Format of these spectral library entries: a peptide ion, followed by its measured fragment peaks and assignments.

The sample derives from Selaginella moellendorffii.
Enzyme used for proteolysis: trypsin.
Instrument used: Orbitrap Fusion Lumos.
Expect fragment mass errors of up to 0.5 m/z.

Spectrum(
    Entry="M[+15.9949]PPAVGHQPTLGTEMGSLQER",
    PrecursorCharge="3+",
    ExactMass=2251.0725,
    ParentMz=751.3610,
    mz=[432.37,545.43,564.55,579.50,601.94,607.32,632.51,639.04,643.55,652.52,678.51,684.54,689.52,690.52,693.55,694.52,701.02,701.96,703.81,706.52,708.11,710.45,712.47,716.40,717.30,718.69,720.65,724.93,727.51,728.60,730.18,733.32,734.17,738.76,739.71,740.75,741.75,742.70,775.48,791.46,811.09,816.99,820.56,821.66,834.76,835.68,854.64,856.54,890.67,902.35,924.50,925.47,957.93,958.86,989.82,1004.10,1011.75,1019.86,1020.79,1052.84,1089.70,1104.78,1145.78,1261.92],
    intensity=[175,164,215,255,185,170,220,205,269,226,229,281,588,179,310,168,184,172,189,286,757,225,169,204,310,179,172,238,207,174,158,519,521,278,1000,181,580,771,207,271,339,175,417,226,532,330,234,158,156,390,447,247,333,342,178,156,213,429,224,219,196,249,235,248],
    ion=["y3","y4","b11-18^2+","","b12^2+ or y11-18^2+","","y5","","","b13^2+ or y12-18^2+","","","y6","y6 isotope","","","","","","b7","b14-18^2+","","","","b14^2+","","","","","","","","","","","","","","","","b16^2+","","y7","y7 isotope","","","b17^2+","","","","","","","","","","","","","","","","b11",""]
)
Posterior probability: 0.90